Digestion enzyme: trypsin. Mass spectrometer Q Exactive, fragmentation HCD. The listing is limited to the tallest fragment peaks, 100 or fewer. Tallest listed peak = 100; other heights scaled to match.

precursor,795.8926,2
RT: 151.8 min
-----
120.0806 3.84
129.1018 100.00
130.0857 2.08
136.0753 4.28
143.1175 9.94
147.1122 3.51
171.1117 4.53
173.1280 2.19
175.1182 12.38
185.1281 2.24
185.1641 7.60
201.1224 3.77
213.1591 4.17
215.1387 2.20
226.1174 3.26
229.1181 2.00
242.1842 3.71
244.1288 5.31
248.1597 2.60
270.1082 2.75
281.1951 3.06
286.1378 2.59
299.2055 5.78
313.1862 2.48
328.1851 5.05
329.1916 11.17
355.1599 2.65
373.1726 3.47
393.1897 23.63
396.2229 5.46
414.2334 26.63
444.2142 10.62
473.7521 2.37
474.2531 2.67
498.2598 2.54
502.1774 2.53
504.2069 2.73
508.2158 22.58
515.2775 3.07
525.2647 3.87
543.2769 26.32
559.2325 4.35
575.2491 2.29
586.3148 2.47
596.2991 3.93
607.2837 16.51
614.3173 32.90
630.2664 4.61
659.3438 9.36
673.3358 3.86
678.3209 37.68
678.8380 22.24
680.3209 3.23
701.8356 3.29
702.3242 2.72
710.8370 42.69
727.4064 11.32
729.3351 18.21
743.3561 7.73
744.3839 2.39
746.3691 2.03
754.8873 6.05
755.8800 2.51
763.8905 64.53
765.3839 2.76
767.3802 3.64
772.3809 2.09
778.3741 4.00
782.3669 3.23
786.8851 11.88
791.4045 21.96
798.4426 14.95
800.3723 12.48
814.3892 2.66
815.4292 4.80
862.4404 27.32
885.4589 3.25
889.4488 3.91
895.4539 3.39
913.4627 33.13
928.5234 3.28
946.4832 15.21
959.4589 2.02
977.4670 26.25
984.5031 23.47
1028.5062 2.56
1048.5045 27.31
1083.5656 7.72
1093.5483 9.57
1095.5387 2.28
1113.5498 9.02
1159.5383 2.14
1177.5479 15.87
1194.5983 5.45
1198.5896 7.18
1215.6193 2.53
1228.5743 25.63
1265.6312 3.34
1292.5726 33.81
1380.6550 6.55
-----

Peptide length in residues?
A total of 15 residues.

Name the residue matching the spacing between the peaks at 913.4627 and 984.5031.
Delta = 71.0404; match: alanine (A) (residue mass 71.0371).

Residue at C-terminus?
It is arginine (R).

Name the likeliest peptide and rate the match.
1. GLKDEADALAVDAM(+15.99)R (confidence 99%)

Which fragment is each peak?
p-CH4SO++ at 763.8905 | y13++ at 710.8370 | y6 at 678.3209 | y12 at 1292.5726 | b9 at 913.4627 | b6 at 614.3173 | y8 at 862.4404 | y10 at 1048.5045 | b4 at 414.2334 | b5 at 543.2769 | y9 at 977.4670 | y12-CH4SO at 1228.5743 | y3 at 393.1897 | b10 at 984.5031 | y4 at 508.2158 | y13-CH4SO++ at 678.8380 | y7 at 791.4045 | b7 at 729.3351 | y5 at 607.2837 | y11 at 1177.5479 | y8-CH4SO at 798.4426 | b8 at 800.3723 | y1 at 175.1182 | p-H2O++ at 786.8851 | y7-CH4SO at 727.4064 | y3-CH4SO at 329.1916 | a2 at 143.1175 | y11-CH4SO at 1113.5498 | b11 at 1083.5656 | b12 at 1198.5896 | b3 at 299.2055 | b4-H2O at 396.2229 | int(KD) at 244.1288 | b2 at 171.1117 | b6-H2O at 596.2991 | b5-H2O at 525.2647 | int(LK) at 242.1842 | y14++ at 767.3802 | int(KDE) at 373.1726 | b9-H2O at 895.4539 | y13-H2O++ at 701.8356 | a9 at 885.4589 | b8-H2O at 782.3669 | a5 at 515.2775 | b3-H2O at 281.1951 | y13-NH3++ at 702.3242 | int(KDE-H2O) at 355.1599 | int(AVD) at 286.1378 | a6 at 586.3148 | int(AL) at 185.1281 | y11-H2O at 1159.5383 | a8 at 772.3809 | y9-H2O at 959.4589

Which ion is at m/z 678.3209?
The peak at m/z 678.3209 is the ion y6, which here means the last 6 residues (AVDAMR), charge 1+.

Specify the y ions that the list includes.
y1, y3, y4, y5, y6, y7, y8, y9, y10, y11, y12, y13 and y14.

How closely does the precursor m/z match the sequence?
m/z calculated: 795.8932. Resulting error: -0.8 ppm.